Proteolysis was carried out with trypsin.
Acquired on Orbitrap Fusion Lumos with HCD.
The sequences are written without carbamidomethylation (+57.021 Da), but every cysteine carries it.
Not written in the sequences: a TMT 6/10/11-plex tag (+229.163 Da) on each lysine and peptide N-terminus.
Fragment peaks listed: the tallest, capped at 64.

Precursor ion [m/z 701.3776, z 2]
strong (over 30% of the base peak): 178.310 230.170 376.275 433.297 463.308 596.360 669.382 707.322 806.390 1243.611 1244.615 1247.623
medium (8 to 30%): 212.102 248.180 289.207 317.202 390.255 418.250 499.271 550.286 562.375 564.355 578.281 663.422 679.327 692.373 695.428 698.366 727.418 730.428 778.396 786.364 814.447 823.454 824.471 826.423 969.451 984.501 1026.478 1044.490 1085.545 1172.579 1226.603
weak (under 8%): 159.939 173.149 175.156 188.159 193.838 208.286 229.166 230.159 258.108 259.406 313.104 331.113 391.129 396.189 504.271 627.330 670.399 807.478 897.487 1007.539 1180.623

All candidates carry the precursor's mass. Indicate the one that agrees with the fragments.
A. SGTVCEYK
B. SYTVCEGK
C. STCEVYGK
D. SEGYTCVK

Answer: C (STCEVYGK).

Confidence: confident, 99%
Annotated peaks:
  230.170 intact tag
  289.207 a1+
  317.202 b1+
  376.275 y1+
  390.255 a2+
  391.129 internal TCE
  418.250 b2+
  433.297 y2+
  550.286 a3+
  578.281 b3+
  596.360 y3+
  679.327 a4+
  692.373 prec-H2O++
  695.428 y4+
  707.322 b4+
  778.396 a5+
  806.390 b5+
  824.471 y5+
  969.451 b6+
  984.501 y6+
  1026.478 b7+
  1085.545 y7+